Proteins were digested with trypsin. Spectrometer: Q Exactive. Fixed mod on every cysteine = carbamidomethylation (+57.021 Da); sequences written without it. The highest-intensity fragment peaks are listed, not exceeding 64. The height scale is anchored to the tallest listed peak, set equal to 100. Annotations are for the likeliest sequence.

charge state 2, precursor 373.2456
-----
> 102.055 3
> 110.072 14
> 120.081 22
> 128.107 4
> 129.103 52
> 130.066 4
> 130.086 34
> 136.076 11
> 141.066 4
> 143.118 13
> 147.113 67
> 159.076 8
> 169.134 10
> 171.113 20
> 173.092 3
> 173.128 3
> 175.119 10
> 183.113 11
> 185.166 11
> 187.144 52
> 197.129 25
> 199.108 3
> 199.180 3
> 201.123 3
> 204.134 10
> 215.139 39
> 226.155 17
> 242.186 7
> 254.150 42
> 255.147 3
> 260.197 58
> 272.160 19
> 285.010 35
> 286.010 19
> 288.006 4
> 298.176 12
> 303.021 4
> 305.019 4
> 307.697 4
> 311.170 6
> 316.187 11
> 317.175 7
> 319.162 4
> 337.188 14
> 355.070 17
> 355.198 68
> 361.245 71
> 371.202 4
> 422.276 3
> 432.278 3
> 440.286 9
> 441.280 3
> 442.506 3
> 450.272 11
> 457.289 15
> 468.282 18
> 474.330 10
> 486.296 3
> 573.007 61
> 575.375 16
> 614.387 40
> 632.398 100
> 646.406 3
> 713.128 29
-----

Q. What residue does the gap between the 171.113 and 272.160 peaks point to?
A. The spacing of 101.047 matches threonine (T), whose residue mass is 101.048.

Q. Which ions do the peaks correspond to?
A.
y1-H2O+ 129.103
y1-NH3+ 130.086
int(GT-H2O) 141.066
a2+ 143.118
y1+ 147.113
int(GT) 159.076
b2+ 171.113
int(TI-CO) 187.144
int(TI-H2O) 197.129
int(TI) 215.139
y2-H2O+ 242.186
b3-H2O+ 254.150
y2+ 260.197
b3+ 272.160
int(TIT-H2O) 298.176
y6-H2O++ 307.697
int(TIT) 316.187
y3+ 361.245
b5-H2O+ 468.282
y4+ 474.330
b5+ 486.296
y5+ 575.375
y6-H2O+ 614.387
y6+ 632.398

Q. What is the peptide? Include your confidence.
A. IGTITLK 0.98